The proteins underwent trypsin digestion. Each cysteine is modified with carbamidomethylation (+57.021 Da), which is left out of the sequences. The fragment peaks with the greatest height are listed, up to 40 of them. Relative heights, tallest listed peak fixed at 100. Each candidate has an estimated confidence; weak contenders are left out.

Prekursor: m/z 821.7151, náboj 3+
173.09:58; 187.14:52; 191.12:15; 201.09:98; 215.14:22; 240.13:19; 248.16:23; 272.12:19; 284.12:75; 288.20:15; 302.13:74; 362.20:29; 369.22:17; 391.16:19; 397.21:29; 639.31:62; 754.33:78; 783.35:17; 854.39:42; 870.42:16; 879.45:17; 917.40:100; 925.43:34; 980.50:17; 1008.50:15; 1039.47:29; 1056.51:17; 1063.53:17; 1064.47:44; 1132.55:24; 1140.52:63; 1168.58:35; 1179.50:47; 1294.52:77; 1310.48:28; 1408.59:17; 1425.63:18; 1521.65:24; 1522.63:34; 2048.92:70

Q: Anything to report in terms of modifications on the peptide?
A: None.

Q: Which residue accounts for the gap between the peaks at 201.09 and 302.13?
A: Gap of 101.04 observed, consistent with residue mass 101.05 for threonine (T).

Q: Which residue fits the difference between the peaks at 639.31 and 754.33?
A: Measured gap 115.02 versus residue mass 115.03: a match to aspartate (D).

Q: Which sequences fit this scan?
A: {"AETIAEAQKNIDDFYDNYNTK": "confident, 99%"}

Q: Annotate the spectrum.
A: 173.09: a2; 187.14: internal-TI-28; 201.09: b2; 215.14: internal-TI; 248.16: y2; 272.12: internal-AEA; 284.12: b3-18; 302.13: b3; 362.20: y3; 397.21: b4-18; 639.31: y5; 754.33: y6; 917.40: y7; 1064.47: y8; 1179.50: y9; 1294.52: y10; 1521.65: y12; 2048.92: y17
Probable second peptide in the scan: AFGDITNAATDGDFTK/2 at m/z 822.38, with 391.16: b4; 783.35: y7; 854.39: y8; 925.43: y9; 1039.47: y10; 1140.52: y11